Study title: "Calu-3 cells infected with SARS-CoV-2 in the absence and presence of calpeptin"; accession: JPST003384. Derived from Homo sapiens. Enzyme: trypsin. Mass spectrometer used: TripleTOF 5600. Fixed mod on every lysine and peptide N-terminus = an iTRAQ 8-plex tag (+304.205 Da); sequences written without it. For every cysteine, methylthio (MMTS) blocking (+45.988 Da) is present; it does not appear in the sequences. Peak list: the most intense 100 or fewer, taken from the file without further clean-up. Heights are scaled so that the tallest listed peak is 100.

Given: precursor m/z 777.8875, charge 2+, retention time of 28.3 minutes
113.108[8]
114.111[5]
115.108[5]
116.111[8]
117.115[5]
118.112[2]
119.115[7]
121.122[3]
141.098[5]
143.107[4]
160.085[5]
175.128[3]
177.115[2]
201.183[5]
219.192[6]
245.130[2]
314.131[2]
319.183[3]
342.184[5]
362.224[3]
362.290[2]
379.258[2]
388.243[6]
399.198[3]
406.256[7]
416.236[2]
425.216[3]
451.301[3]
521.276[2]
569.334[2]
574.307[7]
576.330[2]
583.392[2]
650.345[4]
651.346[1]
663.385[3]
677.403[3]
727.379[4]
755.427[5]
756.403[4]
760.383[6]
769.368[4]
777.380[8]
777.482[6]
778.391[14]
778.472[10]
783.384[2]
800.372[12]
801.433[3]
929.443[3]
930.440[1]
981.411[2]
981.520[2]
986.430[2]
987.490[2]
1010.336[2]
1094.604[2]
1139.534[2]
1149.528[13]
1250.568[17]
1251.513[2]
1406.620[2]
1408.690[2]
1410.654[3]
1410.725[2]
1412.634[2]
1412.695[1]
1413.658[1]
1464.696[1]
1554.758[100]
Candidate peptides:
* TYGEPESAGPSR | high, 90%
Elemental formula: C59[13C]7H103N18[15N]O24 | Calculated mass: 1553.7629 Da | Intensity explained: 25% | Bond coverage: 5 of 11 | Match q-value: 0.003 | Protein match: Emerin (EMD, P50402) | Residues: 104-115 | Residues whose order the peaks leave open: E4-E6, S7-A8, G9-R12
Ion assignments: [(1149.528, "y11"), (116.111, "reporter ion"), (113.108, "reporter ion"), (574.307, "y6"), (406.256, "b1"), (119.115, "reporter ion"), (117.115, "reporter ion"), (115.108, "reporter ion"), (114.111, "reporter ion"), (342.184, "y3-NH3"), (769.368, "prec-NH3++"), (399.198, "y4-NH3"), (121.122, "reporter ion"), (929.443, "y9"), (118.112, "reporter ion"), (245.130, "y2-NH3"), (416.236, "y4"), (569.334, "b2"), (783.384, "y8-NH3"), (1139.534, "b8"), (930.440, "y9 13C")]